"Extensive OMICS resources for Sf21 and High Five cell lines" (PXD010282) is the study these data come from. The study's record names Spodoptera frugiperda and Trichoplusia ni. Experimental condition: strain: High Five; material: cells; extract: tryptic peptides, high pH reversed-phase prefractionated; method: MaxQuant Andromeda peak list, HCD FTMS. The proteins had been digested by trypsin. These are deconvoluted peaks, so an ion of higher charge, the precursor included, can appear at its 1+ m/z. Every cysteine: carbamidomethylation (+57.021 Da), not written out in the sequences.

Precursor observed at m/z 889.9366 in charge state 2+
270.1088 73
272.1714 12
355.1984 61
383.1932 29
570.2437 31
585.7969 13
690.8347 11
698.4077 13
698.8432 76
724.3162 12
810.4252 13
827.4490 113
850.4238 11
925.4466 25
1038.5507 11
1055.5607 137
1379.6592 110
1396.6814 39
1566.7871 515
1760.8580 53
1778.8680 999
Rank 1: PDGLPEDIDEGRVNPR
Estimated confidence: 99%
Modified residues: none
Formula: C74H119N23O28
Calculated mass: 1777.8595 Da
Precursor error: -0.5 ppm
Share of listed intensity explained: 96%
Cleavages seen: 8 of 15
Neutral mass: 1777.859 Da
Termini: one end was not made by the enzyme
Peak labels: b3+ (270.11) | y2+ (272.17) | a4+ (355.20) | b4+ (383.19) | int. PEDID (570.24) | y10++ (585.80) | y6+ (698.41) | y12++ (698.84) | b7+ (724.32) | y7-NH3+ (810.43) | y7+ (827.45) | y8-NH3+ (925.45) | y9+ (1055.56) | y12-NH3+ (1379.66) | y12+ (1396.68) | y14+ (1566.79) | prec+ (1778.87)